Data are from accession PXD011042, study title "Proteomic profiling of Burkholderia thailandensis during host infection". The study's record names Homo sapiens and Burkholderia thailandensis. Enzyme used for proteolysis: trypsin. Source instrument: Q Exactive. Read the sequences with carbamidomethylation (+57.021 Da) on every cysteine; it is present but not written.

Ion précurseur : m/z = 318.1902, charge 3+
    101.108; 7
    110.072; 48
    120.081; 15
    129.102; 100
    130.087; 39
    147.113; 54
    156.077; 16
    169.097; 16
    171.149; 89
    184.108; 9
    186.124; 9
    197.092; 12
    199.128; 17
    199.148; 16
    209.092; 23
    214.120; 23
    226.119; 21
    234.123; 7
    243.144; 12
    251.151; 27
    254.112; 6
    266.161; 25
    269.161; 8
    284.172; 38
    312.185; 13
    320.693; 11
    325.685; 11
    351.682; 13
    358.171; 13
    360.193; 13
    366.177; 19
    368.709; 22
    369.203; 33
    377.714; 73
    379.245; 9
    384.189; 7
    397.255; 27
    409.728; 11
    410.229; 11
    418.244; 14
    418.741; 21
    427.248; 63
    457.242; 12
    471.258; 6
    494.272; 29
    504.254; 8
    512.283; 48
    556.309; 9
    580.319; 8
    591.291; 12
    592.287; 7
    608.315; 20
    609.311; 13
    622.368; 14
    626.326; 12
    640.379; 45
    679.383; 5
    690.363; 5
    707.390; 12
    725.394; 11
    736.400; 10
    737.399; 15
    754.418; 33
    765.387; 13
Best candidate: VVNKDLHK (secure, 99%)
Elemental formula: C42H73N13O12; Monoisotopic mass: 951.5502 Da; Mass error: -1.5 ppm; Intensity explained: 71%; Backbone bonds with an ion: 7 of 7; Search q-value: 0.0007; From protein: Large ribosomal subunit protein uL2 (rplB, Q2SU30); Protein positions: 19-26; Precursor neutral mass: 951.549 Da; Residues whose order the peaks leave open: none
Fragment annotation:
mz,ion
129.10,y1-H2O
171.15,a2
377.71,y6 2+
427.25,y7 2+
147.11,y1
512.28,y4
110.07,immonium H
640.38,y5
130.09,y1-NH3
284.17,y2
369.20,y6-NH3 2+
754.42,y6
494.27,y4-H2O
397.26,y3
251.15,int. LH
266.16,y2-H2O
214.12,int. VN
368.71,y6-H2O 2+
366.18,int. DLH
737.40,y6-NH3
622.37,y5-H2O
418.24,y7-H2O 2+
358.17,int. NKD
312.19,precursor-H2O 3+
457.24,int. VNKD
243.14,int. NK
320.69,y5 2+
379.25,y3-H2O
556.31,b5
186.12,int. VN-CO
101.11,immonium K
471.26,int. NKDL